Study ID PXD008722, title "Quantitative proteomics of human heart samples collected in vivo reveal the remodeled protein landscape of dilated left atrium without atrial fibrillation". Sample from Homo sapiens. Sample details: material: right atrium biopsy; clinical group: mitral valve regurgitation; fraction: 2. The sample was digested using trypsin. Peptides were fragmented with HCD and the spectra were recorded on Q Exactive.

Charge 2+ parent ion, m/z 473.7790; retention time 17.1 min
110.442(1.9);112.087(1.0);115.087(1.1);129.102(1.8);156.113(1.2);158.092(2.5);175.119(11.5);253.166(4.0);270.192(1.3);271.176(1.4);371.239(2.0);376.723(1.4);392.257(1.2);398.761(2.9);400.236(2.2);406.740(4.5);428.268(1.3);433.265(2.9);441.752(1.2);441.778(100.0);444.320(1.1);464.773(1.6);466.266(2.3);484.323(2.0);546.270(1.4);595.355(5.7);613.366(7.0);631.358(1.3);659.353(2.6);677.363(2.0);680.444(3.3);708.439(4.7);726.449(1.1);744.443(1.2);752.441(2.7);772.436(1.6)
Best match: LREM(+15.99)LIR - 99%
Chemical formula: C40H75N13O11S | Calculated monoisotopic mass: 945.5430 Da | Backbone bonds with an ion: 4 of 6 | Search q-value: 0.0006 | Neutral mass: 945.543 Da | Residues the ladder does not order: L1-R2, E3-M4
Explained peaks: 112.087 [imm. R-NH3]; 158.092 [y1-NH3]; 175.119 [y1]; 253.166 [b2-NH3]; 270.192 [b2]; 271.176 [y2-NH3]; 371.239 [a3]; 441.778 [parent-CH4SO++]; 464.773 [parent-H2O++]; 484.323 [y4-CH4SO]; 546.270 [b4]; 595.355 [b5-CH4SO]; 613.366 [y5-CH4SO]; 631.358 [a5]; 659.353 [b5]; 677.363 [y5]; 708.439 [b6-CH4SO]; 744.443 [a6]; 772.436 [b6]